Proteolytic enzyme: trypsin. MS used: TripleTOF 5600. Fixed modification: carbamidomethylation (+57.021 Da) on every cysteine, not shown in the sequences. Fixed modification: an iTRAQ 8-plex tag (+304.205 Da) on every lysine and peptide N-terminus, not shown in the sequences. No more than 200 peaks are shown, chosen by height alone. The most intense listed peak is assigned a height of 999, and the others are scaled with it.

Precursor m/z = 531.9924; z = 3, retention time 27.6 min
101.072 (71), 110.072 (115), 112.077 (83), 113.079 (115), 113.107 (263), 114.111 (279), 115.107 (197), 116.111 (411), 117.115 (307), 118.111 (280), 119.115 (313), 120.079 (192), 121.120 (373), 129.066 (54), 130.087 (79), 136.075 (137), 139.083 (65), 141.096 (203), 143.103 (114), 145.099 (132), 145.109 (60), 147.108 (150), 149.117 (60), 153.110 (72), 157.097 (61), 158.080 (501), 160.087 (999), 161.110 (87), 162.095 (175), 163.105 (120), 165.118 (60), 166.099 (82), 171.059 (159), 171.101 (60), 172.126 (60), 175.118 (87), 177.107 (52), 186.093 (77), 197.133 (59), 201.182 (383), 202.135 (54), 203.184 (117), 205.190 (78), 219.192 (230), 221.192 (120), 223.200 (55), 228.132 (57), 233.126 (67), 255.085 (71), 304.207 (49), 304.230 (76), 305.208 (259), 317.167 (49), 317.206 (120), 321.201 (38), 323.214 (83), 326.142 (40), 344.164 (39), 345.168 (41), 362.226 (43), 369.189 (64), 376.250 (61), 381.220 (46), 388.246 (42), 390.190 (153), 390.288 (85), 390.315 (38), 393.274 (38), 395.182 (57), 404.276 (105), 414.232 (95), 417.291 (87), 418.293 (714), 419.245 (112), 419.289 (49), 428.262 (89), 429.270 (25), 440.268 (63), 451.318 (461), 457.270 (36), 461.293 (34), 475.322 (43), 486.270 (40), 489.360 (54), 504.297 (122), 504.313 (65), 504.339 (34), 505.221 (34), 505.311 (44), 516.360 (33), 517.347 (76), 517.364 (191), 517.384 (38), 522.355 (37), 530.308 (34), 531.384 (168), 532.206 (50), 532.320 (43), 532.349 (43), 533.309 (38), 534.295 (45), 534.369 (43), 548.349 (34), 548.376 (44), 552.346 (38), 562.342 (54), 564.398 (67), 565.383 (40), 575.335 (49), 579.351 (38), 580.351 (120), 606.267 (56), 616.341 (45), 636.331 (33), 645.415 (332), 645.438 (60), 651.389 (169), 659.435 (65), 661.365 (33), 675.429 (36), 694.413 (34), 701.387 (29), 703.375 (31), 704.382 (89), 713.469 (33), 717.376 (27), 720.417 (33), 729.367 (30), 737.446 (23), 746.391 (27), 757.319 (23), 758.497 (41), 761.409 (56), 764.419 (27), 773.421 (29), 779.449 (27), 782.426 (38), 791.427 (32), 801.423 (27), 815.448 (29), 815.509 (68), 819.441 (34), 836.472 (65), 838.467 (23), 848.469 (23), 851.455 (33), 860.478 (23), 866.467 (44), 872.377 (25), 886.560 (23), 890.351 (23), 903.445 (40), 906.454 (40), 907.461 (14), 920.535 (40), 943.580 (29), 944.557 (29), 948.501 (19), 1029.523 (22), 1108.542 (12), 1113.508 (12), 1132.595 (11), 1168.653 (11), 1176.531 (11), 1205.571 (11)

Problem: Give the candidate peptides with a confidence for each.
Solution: LVQLGQAEK
Probability: 99%
Runners-up: -

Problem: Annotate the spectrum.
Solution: 113.11 reporter ion, 114.11 reporter ion, 115.11 reporter ion, 116.11 reporter ion, 117.12 reporter ion, 118.11 reporter ion, 119.12 reporter ion, 121.12 reporter ion, 305.21 tag ion, 381.22 y4-H2O(2+), 418.29 b1, 451.32 y1, 489.36 a2, 517.36 b2, 530.31 y7-H2O(2+), 562.34 y2-H2O, 580.35 y2, 645.42 b3, 651.39 y3, 758.50 b4, 779.45 y4, 815.51 b5, 819.44 y5-NH3, 836.47 y5, 943.58 b6